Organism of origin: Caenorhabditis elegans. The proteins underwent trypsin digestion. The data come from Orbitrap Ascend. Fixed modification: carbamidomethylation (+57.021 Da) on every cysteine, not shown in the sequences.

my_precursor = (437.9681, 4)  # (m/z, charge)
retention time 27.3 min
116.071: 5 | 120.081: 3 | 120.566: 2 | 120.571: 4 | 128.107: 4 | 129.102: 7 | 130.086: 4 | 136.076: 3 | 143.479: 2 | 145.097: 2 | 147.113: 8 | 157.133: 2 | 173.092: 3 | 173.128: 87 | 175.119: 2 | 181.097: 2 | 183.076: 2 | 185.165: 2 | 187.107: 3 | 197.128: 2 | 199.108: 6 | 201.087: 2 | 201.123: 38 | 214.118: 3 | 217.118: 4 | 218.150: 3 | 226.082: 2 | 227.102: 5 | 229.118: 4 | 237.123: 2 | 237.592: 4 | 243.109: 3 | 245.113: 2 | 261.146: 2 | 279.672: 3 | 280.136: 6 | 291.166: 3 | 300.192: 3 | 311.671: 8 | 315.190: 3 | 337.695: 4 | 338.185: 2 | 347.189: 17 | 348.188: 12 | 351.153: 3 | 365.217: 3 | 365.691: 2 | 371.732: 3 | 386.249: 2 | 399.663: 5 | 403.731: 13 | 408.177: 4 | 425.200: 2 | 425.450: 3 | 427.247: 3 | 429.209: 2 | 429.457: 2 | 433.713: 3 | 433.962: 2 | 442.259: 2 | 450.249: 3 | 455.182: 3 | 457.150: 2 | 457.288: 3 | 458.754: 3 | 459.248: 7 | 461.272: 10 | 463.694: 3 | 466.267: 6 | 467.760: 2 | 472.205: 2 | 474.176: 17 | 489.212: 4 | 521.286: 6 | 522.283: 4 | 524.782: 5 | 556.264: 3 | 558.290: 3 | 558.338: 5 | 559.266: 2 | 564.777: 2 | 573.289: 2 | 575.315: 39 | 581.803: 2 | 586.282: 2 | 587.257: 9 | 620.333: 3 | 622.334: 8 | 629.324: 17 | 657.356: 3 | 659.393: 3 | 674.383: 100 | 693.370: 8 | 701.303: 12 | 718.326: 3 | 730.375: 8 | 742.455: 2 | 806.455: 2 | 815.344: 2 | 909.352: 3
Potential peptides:
1. (ac)-CRDLNNQLATAM(ox)RK: strong
PTMs: acetylation on the N-terminus and oxidation on M12
Molecular formula: C69H121N25O24S2
Calculated mass: 1747.8458 Da
Matched intensity: 30%
Backbone bonds with an ion: 10 of 13
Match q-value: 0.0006
Organism: Caenorhabditis elegans
Observed mass: 1747.843 Da
Peak labels: 347.189 -> y6++, 474.176 -> b3, 403.731 -> y7++, 701.303 -> b5, 587.257 -> b4, 693.370 -> y6, 622.334 -> y5, 147.113 -> y1, 311.671 -> y5++, 129.102 -> y1-H2O, 459.248 -> y8-NH3++, 521.286 -> y4, 524.782 -> y9++, 399.663 -> b6-NH3++, 558.338 -> y5-CH4SO, 408.177 -> b6++, 237.592 -> b3++, 130.086 -> y1-NH3, 457.288 -> y4-CH4SO, 458.754 -> y8-H2O++, 450.249 -> y3, 279.672 -> y5-CH4SO++, 433.713 -> p-NH3++++, 463.694 -> b7-NH3++, 315.190 -> y6-CH4SO++, 351.153 -> b5++, 371.732 -> y7-CH4SO++, 457.150 -> b3-NH3, 338.185 -> y6-H2O++, 815.344 -> b6, 467.760 -> y8++, 433.962 -> p-NH3++++ isotope, 559.266 -> a4, 581.803 -> y10++, 472.205 -> b7++, 386.249 -> y3-CH4SO, 573.289 -> y10-NH3++, 806.455 -> y7, 261.146 -> y4++, 742.455 -> y7-CH4SO